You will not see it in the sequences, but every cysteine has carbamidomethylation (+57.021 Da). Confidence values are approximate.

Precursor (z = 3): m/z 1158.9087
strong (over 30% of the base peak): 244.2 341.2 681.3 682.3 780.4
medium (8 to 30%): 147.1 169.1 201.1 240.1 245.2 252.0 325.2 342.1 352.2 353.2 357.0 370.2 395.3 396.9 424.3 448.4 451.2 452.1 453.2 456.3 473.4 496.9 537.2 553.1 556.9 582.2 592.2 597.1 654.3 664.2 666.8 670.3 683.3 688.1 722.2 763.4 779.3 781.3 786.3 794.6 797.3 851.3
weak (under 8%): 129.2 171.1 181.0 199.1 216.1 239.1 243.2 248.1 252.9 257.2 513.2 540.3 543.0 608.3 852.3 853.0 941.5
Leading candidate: NHTGSLAVANNNPTITVADSLSCPVMQNVQPPK 0.90
Modifications: only the fixed ones
Molecular formula: C146H240N44O50S2
Mass error: +0.3 ppm
Share of listed intensity explained: 48%
Cleavages seen: 12 of 32
Measured neutral mass: 3473.704 Da
Order not fixed by the main ion series: N1-H2, G4-A7, N12-V17, A18-V25, M26-Q27, N28-Q30
Peak annotations: 147.1 is y1, 171.1 is y3^2+, 244.2 is y2, 252.0 is b2, 341.2 is y3, 353.2 is b3, 451.2 is y4-18, 540.3 is b11^2+, 582.2 is a6, 592.2 is b6-18, 664.2 is b7-17, 681.3 is b7, 682.3 is y6, 683.3 is y6 isotope, 780.4 is b8, 781.3 is b8 isotope, 794.6 is b16-18^2+, 851.3 is b9, 852.3 is b9 isotope, 853.0 is b17^2+, 941.5 is y8

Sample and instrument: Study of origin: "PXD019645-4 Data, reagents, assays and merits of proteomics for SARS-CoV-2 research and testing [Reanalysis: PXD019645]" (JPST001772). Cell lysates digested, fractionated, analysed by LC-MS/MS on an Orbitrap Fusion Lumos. Digestion enzyme: trypsin. Source instrument: Orbitrap Fusion Lumos. Expect fragment mass errors of up to 0.5 m/z.